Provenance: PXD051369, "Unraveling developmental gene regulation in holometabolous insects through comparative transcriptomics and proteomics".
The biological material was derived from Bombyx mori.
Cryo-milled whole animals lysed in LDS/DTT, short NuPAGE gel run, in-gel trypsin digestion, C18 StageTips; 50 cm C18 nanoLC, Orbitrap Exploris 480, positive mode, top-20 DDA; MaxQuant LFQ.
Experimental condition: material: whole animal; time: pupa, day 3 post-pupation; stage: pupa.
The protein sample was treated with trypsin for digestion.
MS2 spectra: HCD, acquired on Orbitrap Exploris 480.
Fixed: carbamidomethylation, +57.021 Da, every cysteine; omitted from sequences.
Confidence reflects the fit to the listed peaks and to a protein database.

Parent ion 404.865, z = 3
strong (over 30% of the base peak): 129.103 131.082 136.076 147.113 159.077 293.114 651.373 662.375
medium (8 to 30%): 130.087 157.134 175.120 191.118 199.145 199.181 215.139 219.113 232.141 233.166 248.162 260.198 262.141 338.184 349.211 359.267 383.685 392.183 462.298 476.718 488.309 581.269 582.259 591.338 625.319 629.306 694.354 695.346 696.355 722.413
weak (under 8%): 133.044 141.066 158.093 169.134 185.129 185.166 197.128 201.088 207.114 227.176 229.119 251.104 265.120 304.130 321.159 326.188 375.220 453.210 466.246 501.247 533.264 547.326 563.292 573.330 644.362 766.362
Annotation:
136.08,immonium Y
158.09,y(1)-NH3
175.12,y(1)
233.17,a(2)
321.16,y(2)-NH3
338.18,y(2)
383.69,y(5)²⁺
476.72,y(7)²⁺
501.25,y(3)
533.26,y(8)²⁺
629.31,y(4)
766.36,y(5)
Potential peptides: {"FIGEHQYYR": "99%"}
Modified residues: none; Elemental formula: C57H77N15O15; Calculated mass: 1211.5724 Da; Bond coverage: 7 of 8; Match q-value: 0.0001; Precursor neutral mass: 1211.573 Da; Order not fixed by the main ion series: G3-E4